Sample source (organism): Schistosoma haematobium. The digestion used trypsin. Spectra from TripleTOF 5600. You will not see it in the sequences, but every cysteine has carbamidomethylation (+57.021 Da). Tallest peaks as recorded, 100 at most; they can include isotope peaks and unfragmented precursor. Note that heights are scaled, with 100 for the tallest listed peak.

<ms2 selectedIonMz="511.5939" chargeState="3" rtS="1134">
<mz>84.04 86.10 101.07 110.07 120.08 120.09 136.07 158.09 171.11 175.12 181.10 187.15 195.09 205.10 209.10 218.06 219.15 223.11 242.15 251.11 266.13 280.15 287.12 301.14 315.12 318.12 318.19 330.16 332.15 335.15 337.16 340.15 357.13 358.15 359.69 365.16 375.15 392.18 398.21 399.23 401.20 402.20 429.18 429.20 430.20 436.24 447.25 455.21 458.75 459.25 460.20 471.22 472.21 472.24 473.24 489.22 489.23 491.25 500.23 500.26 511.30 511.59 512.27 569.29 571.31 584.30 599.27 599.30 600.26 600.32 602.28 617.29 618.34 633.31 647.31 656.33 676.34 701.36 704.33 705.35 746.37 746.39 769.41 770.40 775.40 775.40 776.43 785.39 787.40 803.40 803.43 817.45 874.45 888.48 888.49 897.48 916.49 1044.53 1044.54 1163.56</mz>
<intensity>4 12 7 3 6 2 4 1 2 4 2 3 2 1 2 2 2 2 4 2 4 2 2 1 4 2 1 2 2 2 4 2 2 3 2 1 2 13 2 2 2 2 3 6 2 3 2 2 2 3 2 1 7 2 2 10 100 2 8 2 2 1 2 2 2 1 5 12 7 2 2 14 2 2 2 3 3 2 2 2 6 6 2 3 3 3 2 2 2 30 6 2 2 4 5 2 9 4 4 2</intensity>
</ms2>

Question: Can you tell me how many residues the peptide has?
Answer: 14 amino acid residues.

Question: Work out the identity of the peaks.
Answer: Imm-Q-NH3 at 84.04; Imm-L/I at 86.10; Imm-Q at 101.07; Imm-H at 110.07; Imm-F at 120.08; Imm-Y at 136.07; y1-NH3 at 158.09; y1 at 175.12; int(AAV) at 242.15; int(GHA) at 266.13; int(HAA) at 280.15; int(PGC) at 315.12; y2-NH3 at 318.12; int(AVF) at 318.19; a3 at 330.16; y2 at 335.15; int(GHAA) at 337.16; b3-H2O at 340.15; b3 at 358.15; y3-NH3 at 375.15; y3 at 392.18; a4 at 401.20; b8^2 at 402.20; b4 at 429.18; b9^2 at 458.75; y4-H2O at 471.22; y4-NH3 at 472.21; a5 at 472.24; y4 at 489.22; b5 at 500.23; p^3 at 511.59; b11^2 at 571.31; b6 at 599.30; y5-NH3 at 600.26; y5 at 617.29; b7 at 746.37; y7-NH3 at 770.40; a8 at 775.40; b8-H2O at 785.39; y7 at 787.40; b8 at 803.40; a9 at 888.48; b9 at 916.49; b10 at 1044.53

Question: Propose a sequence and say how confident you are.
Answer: YGHAAVFGLQPGCR (confidence 0.99)